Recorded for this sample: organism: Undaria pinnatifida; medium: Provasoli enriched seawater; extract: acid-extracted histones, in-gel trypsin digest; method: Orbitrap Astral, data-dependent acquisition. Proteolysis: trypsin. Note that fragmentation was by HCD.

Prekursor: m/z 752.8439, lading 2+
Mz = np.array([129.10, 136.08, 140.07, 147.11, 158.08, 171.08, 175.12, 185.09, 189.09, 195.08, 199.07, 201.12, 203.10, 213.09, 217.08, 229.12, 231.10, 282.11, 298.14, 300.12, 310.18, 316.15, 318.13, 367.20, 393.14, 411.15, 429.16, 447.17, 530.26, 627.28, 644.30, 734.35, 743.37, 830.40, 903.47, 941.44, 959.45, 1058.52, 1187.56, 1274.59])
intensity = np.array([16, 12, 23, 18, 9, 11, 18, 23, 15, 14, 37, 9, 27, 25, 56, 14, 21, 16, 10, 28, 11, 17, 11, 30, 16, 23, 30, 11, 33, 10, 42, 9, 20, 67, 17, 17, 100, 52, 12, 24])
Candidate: ETSEVESVNYGYK, probability 99%
Modified residues: none; Formula: C65H97N15O26; Theoretical neutral mass: 1503.6729 Da; Cleavages seen: 11 of 12; Neutral mass: 1503.673 Da; Order not shown by the fragments: E1-T2
Fragment matches: 147.11 -> y1 | 310.18 -> y2 | 367.20 -> y3 | 530.26 -> y4 | 644.30 -> y5 | 743.37 -> y6 | 830.40 -> y7 | 959.45 -> y8 | 1058.52 -> y9 | 1187.56 -> y10 | 1274.59 -> y11 | 231.10 -> b2 | 318.13 -> b3 | 447.17 -> b4 | 129.10 -> y1-H2O | 627.28 -> y5-NH3 | 941.44 -> y8-H2O | 213.09 -> b2-H2O | 300.12 -> b3-H2O | 429.16 -> b4-H2O | 203.10 -> a2 | 171.08 -> internal TS-H2O | 189.09 -> internal TS | 199.07 -> internal SE-H2O | 201.12 -> internal EV-CO | 217.08 -> internal SE | 229.12 -> internal EV | 298.14 -> internal SEV-H2O | 316.15 -> internal SEV | 136.08 -> imm. Y